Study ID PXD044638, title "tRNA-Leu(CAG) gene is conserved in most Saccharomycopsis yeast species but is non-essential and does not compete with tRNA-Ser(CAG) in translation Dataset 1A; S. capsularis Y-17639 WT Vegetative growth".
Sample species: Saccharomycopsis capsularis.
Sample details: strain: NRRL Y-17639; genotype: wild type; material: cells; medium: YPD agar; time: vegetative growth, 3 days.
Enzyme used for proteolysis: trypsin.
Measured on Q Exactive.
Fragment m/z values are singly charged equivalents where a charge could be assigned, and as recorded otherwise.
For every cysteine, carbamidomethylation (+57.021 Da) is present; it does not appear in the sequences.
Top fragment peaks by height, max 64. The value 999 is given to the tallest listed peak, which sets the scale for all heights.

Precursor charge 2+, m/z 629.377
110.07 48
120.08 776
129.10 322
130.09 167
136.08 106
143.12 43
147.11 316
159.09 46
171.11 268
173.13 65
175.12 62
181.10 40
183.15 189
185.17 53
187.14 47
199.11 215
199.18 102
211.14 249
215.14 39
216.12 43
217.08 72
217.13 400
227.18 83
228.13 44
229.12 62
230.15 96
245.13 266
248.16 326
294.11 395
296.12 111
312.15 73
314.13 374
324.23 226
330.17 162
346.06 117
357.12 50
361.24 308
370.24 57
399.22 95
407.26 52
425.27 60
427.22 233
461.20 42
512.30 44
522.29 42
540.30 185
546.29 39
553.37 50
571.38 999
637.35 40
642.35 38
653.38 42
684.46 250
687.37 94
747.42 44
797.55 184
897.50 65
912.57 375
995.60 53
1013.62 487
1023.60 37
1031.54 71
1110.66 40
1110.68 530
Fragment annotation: y1-H2O (129.10), y1-NH3 (130.09), immonium Y (136.08), y1 (147.11), a2 (183.15), b2 (211.14), y2-H2O (230.15), y2 (248.16), internal LPL (324.23), y3 (361.24), internal PLLT (425.27), y5-H2O (553.37), y5 (571.38), y6 (684.46), b6 (687.37)
Proposed sequence: [+26.0157]-IAAYELPLLTK
Match confidence: 0.85
Theoretical neutral mass: 1256.7380 Da; Bonds covered: 6 of 10; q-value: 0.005; Order taken from the database: I1-A2, A3-E5, P7-L8